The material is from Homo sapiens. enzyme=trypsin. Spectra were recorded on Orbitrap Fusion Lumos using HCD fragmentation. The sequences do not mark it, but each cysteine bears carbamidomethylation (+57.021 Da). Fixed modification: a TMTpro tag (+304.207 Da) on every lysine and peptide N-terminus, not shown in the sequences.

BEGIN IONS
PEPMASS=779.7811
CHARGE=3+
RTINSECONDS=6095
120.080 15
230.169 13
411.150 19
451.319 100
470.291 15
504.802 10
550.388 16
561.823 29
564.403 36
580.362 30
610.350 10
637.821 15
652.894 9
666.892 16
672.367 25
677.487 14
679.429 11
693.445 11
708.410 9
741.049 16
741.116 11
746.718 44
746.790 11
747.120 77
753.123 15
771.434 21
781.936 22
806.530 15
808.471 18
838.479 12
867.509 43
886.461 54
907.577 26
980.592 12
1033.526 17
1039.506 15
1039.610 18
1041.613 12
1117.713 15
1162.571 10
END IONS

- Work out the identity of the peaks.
  451.319,y(1)
564.403,y(2)
677.487,y(3)
806.530,y(4)
907.577,y(5)
1117.713,y(7)
470.291,b(3)++
708.410,y(10)-H3PO4++
504.802,b(4)-H3PO4++
561.823,b(5)-H3PO4++
610.350,b(6)-H3PO4++
666.892,b(7)-H3PO4++
781.936,b(9)-H3PO4++
838.479,b(10)-H3PO4++
747.120,p-H3PO4+++

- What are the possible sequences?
  KSDS[+79.9663]NPLTEILK 98%

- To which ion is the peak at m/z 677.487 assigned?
  Identity of m/z 677.487: y(3) - the last 3 residues (ILK), charge 1+.

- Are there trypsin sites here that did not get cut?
  The missed-cleavage count is 1, with no cut after K1.

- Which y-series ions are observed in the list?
  y1, y2, y3, y4, y5 and y7.